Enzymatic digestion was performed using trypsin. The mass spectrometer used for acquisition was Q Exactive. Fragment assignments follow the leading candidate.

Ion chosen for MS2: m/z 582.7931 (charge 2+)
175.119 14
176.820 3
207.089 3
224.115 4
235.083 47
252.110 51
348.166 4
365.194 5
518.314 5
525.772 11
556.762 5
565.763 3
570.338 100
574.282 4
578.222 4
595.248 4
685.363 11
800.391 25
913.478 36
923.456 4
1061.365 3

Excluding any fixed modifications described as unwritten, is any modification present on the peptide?
Nope.

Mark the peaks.
175.119  y1
570.338  y5
685.363  y6
800.391  y7
913.478  y8
525.772  y9++
252.110  b2
365.194  b3
595.248  b5
235.083  b2-NH3
348.166  b3-NH3
578.222  b5-NH3
224.115  a2
574.282  prec-NH3++

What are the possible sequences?
NHLDDPNIAR
Assignment confidence: 99%

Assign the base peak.
The peak at m/z 570.338 belongs to y5, i.e. the last 5 residues (PNIAR), charge 1+.

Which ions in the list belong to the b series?
b2, b3 and b5.

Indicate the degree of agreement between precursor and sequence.
Theoretical m/z 582.7914; mass error +2.8 ppm.

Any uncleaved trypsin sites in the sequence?
No, none.